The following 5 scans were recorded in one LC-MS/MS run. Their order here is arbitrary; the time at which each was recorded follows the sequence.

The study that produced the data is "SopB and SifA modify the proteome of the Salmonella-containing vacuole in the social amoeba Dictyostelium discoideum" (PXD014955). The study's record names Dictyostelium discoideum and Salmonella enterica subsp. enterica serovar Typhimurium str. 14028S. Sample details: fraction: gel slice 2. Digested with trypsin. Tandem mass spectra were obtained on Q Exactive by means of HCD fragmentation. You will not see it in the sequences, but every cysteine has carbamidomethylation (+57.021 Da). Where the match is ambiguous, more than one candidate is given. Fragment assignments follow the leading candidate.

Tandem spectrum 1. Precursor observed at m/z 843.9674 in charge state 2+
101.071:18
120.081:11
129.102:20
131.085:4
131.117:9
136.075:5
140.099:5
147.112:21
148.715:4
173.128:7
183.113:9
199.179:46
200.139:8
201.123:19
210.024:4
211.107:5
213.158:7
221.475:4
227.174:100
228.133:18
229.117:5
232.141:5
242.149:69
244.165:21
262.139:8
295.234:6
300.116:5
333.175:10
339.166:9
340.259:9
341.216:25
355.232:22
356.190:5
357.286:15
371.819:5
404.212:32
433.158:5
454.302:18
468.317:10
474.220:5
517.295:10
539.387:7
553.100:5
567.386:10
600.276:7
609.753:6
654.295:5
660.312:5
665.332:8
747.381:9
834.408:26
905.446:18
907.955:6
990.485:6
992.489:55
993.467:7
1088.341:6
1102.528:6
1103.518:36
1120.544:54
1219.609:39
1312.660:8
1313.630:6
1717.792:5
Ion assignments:
147.112	y1+
262.139	y2+
333.175	y3+
404.212	y4+
517.295	y5+
747.381	y7+
834.408	y8+
905.446	y9+
992.489	y10+
1120.544	y11+
1219.609	y12+
227.174	b2+
340.259	b3+
468.317	b4+
567.386	b5+
129.102	y1-H2O+
1102.528	y11-H2O+
1103.518	y11-NH3+
665.332	y13-H2O++
199.179	a2+
539.387	a5+
200.139	internal-QV-CO
228.133	internal-QV
242.149	internal-LQ
341.216	internal-LQV
355.232	internal-LLQ
356.190	internal-QVQ
454.302	internal-LLQV
101.071	imm(Q)
Best hit: LLLQVQSASTQ(+0.98)IAADK
Certainty: almost certain
tR = 15.1 min

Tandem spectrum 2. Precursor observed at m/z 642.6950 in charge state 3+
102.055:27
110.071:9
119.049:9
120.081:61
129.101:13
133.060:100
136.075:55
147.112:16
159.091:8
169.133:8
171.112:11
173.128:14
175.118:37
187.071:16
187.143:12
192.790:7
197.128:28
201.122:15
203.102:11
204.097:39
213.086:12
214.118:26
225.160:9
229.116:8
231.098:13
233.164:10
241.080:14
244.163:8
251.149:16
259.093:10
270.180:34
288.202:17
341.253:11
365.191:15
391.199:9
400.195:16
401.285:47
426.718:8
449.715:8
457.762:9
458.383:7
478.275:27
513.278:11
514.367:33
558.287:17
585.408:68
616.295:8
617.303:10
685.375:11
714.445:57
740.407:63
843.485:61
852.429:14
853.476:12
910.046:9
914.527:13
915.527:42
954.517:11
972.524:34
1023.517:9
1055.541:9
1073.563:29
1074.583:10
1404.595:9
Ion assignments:
175.118	y1+
288.202	y2+
401.285	y3+
514.367	y4+
585.408	y5+
714.445	y6+
843.485	y7+
972.524	y8+
1073.563	y9+
251.149	b2+
365.191	b3+
478.275	b4+
740.407	b6+
853.476	b7+
954.517	y8-H2O+
203.102	internal-TE-CO
213.086	internal-TE-H2O
231.098	internal-TE
241.080	internal-EQ(+0.98)-H2O
259.093	internal-EQ(+0.98)
391.199	internal-NIY
102.055	imm(E)
110.071	imm(H)
136.075	imm(Y)
Best hit: IHNIYVLTEQ(+0.98)EALLLR
Certainty: almost certain
tR = 19.2 min

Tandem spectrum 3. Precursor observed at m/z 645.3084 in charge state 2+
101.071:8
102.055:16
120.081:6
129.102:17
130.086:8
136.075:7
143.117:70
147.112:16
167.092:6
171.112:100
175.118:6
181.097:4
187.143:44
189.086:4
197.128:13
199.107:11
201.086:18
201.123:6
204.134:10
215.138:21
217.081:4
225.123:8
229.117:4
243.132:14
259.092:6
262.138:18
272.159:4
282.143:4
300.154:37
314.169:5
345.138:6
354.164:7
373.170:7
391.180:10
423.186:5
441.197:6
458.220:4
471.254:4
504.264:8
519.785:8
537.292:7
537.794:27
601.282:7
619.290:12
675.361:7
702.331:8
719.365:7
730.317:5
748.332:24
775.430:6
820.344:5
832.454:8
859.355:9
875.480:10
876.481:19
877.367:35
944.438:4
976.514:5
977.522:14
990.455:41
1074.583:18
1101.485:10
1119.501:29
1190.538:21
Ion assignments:
147.112	y1+
262.138	y2+
391.180	y3+
504.264	y4+
619.290	y5+
748.332	y6+
877.367	y7+
990.455	y8+
1119.501	y9+
1190.538	y10+
171.112	b2+
300.154	b3+
129.102	y1-H2O+
130.086	y1-NH3+
373.170	y3-H2O+
601.282	y5-H2O+
730.317	y6-H2O+
1101.485	y9-H2O+
282.143	b3-H2O+
143.117	a2+
272.159	a3+
201.086	internal-AE
201.123	internal-S(+27.99)L-CO
215.138	internal-EL-CO
225.123	internal-EL-H2O
229.117	internal-S(+27.99)L
243.132	internal-EL
259.092	internal-EE
314.169	internal-AEL
102.055	imm(E)
Best hit: VAELEES(+27.99)LEDK
Certainty: highly likely
tR = 11.9 min

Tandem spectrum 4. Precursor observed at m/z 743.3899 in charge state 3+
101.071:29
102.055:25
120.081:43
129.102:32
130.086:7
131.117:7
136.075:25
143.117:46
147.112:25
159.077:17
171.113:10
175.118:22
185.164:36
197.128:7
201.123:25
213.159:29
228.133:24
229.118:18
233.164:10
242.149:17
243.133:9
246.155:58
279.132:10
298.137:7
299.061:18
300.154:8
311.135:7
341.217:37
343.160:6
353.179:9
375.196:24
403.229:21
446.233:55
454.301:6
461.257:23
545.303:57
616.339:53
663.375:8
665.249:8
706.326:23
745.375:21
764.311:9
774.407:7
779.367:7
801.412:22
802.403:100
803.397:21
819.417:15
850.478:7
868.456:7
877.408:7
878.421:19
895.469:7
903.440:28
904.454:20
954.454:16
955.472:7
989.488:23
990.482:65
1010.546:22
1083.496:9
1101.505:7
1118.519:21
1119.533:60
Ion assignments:
175.118	y1+
246.155	y2+
375.196	y3+
446.233	y4+
545.303	y5+
616.339	y6+
745.375	y7+
802.403	y8+
903.440	y9+
990.482	y10+
1119.533	y11+
213.159	b2+
341.217	b3+
454.301	b4+
1010.546	b10+
1101.505	y11-H2O+
779.367	y16-H2O++
850.478	b8-H2O+
185.164	a2+
143.117	internal-AV-CO
159.077	internal-SA
171.113	internal-AV
201.123	internal-VE-CO
228.133	internal-VQ
229.118	internal-VE
242.149	internal-QL
300.154	internal-AVE
101.071	imm(Q)
102.055	imm(E)
Best hit: LVQLQAQSAAVESTGQ(+0.98)AVAEAR
Certainty: almost certain
tR = 15.5 min

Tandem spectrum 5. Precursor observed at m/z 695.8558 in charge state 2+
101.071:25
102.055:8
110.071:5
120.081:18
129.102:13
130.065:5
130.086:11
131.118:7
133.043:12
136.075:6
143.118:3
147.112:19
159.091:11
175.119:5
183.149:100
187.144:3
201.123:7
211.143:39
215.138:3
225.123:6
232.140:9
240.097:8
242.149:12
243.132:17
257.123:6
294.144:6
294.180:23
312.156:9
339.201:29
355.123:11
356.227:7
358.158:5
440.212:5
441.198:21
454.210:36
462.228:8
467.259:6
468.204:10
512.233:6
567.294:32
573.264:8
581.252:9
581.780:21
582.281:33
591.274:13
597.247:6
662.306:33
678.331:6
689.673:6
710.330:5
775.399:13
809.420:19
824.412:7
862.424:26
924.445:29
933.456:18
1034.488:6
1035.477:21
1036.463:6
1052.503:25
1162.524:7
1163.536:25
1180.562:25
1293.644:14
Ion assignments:
147.112	y1+
294.180	y2+
454.210	y3+
567.294	y4+
809.420	y6+
924.445	y7+
1052.503	y8+
1180.562	y9+
1293.644	y10+
211.143	b2+
339.201	b3+
467.259	b4+
582.281	b5+
824.412	b7+
129.102	y1-H2O+
130.086	y1-NH3+
678.331	y5-H2O+
1034.488	y8-H2O+
1035.477	y8-NH3+
1163.536	y9-NH3+
581.780	y9-H2O++
183.149	a2+
215.138	internal-LE-CO
225.123	internal-LE-H2O
242.149	internal-LQ
243.132	internal-LE
257.123	internal-QQ
358.158	internal-DLE
101.071	imm(Q)
102.055	imm(E)
120.081	imm(F)
133.043	imm(C(cam))
Best hit: PLQQDLELCFK
Certainty: almost certain
tR = 16.0 min